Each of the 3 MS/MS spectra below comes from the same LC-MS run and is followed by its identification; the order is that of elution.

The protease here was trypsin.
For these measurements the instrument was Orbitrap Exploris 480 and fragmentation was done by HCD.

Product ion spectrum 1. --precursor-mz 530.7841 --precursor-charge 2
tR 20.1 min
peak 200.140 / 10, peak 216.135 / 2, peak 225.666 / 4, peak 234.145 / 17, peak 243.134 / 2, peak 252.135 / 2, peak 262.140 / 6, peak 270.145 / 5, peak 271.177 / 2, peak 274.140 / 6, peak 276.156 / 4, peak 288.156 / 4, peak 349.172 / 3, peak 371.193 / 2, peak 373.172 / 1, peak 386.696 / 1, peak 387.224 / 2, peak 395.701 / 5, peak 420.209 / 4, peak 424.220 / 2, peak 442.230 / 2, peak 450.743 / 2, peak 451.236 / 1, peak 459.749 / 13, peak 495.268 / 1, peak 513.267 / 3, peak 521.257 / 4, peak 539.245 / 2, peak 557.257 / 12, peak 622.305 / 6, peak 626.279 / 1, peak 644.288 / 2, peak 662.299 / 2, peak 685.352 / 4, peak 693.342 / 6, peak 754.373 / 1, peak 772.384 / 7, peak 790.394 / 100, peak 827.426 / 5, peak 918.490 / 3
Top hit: AAKPATTADSK, probability 99%
Mods: none
Peak identities:
| m/z | ion |
|---|---|
| 234.145 | y2 |
| 349.172 | y3 |
| 420.209 | y4 |
| 521.257 | y5 |
| 622.305 | y6 |
| 693.342 | y7 |
| 790.394 | y8 |
| 395.701 | y8++ |
| 918.490 | y9 |
| 459.749 | y9++ |
| 495.268 | y10++ |
| 271.177 | b3 |
| 827.426 | b9 |
| 216.135 | y2-H2O |
| 772.384 | y8-H2O |
| 386.696 | y8-H2O++ |
| 450.743 | y9-H2O++ |
| 451.236 | y9-NH3++ |
| 200.140 | internal-AK |
| 252.135 | internal-PAT-H2O |
| 270.145 | internal-PAT |
| 274.140 | internal-ATT |
| 371.193 | internal-PATT |
| 442.230 | internal-PATTA |
| 557.257 | internal-PATTAD |

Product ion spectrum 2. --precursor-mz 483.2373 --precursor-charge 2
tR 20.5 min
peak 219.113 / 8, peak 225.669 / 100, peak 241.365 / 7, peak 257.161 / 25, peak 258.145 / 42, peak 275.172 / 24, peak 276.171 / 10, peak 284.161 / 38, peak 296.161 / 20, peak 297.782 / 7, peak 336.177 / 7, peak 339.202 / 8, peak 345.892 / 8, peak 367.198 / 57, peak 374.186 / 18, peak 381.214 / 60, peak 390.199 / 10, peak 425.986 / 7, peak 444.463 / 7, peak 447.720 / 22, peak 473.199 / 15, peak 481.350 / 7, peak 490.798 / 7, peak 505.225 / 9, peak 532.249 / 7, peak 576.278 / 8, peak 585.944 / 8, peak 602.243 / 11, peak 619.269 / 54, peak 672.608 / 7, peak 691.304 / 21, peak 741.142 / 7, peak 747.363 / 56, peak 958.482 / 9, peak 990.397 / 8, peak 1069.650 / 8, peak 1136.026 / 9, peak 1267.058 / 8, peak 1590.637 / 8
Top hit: AFKNDDQK, probability 99%
Mods: none
Peak identities:
| m/z | ion |
|---|---|
| 275.172 | y2 |
| 390.199 | y3 |
| 505.225 | y4 |
| 619.269 | y5 |
| 747.363 | y6 |
| 374.186 | y6++ |
| 447.720 | y7++ |
| 219.113 | b2 |
| 576.278 | b5 |
| 691.304 | b6 |
| 257.161 | y2-H2O |
| 258.145 | y2-NH3 |
| 602.243 | y5-NH3 |
| 473.199 | internal-KNDD |

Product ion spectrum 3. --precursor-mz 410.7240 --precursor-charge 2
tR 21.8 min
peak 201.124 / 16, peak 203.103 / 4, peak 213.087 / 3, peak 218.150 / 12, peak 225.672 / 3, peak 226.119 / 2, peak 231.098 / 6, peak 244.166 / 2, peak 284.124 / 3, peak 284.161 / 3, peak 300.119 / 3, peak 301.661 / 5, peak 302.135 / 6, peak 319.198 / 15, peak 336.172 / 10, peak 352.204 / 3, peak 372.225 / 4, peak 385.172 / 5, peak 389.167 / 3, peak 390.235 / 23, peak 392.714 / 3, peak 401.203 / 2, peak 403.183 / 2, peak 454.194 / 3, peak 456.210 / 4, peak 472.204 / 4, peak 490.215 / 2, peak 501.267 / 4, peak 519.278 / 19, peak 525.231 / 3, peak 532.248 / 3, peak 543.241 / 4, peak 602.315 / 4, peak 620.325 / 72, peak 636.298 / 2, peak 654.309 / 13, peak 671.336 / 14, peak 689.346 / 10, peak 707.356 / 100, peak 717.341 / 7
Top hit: LSTEATAK, probability 99%
Mods: none
Peak identities:
| m/z | ion |
|---|---|
| 218.150 | y2 |
| 319.198 | y3 |
| 390.235 | y4 |
| 519.278 | y5 |
| 620.325 | y6 |
| 707.356 | y7 |
| 201.124 | b2 |
| 372.225 | y4-H2O |
| 501.267 | y5-H2O |
| 602.315 | y6-H2O |
| 301.661 | y6-H2O++ |
| 689.346 | y7-H2O |
| 284.161 | b3-H2O |
| 203.103 | internal-TE-CO |
| 213.087 | internal-TE-H2O |
| 231.098 | internal-TE |
| 284.124 | internal-TEA-H2O |
| 302.135 | internal-TEA |
| 389.167 | internal-STEA |
| 403.183 | internal-TEAT |